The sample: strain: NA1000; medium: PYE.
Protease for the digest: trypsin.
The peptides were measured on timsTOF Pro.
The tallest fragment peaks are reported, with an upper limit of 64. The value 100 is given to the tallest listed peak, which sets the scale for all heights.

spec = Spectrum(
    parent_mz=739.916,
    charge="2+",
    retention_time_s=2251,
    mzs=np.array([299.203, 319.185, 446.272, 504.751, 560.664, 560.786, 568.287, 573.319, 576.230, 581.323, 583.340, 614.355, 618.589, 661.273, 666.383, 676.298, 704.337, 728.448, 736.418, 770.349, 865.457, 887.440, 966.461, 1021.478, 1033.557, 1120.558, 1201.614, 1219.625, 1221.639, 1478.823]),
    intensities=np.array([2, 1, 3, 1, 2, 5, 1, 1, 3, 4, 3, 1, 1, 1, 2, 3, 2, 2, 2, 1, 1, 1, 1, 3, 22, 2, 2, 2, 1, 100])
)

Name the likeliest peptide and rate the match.
1. FGLKPAEYDVVLK	99%

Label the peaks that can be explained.
299.203  internal-GLK
446.272  b(4)
560.786  b(10)(2+)
581.323  y(10)(2+)
614.355  b(6)
666.383  y(12)(2+)
736.418  y(6)
865.457  y(7)
1021.478  b(9)
1033.557  y(9)
1120.558  b(10)
1201.614  b(11)-H2O
1219.625  b(11)

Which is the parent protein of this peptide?
Phosphoribosylformylglycinamidine synthase subunit PurL (purL, Q9A5F0), residues 19 to 31.